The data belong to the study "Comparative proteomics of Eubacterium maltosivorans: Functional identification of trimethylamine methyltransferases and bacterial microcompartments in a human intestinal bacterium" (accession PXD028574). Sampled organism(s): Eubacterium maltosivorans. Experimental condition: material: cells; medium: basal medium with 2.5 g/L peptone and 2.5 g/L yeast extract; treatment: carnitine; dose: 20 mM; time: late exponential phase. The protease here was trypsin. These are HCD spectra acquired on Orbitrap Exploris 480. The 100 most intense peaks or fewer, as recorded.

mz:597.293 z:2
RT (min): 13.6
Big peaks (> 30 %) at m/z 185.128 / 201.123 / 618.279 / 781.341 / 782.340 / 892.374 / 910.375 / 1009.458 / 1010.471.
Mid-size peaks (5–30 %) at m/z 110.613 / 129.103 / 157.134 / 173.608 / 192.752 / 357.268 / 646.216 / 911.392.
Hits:
  LAVEYEDAQR (90%)
Modified residues: none
Explained intensity: 67%
Bonds covered: 4 of 9
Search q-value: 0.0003
Taxon: Eubacterium maltosivorans
Order not fixed by the main ion series: L1-A2, E6-R10
Peak labels: 618.279 is y5, 781.341 is y6, 910.375 is y7, 1009.458 is y8, 185.128 is b2, 892.374 is y7-H2O, 157.134 is a2, 782.340 is y6 isotope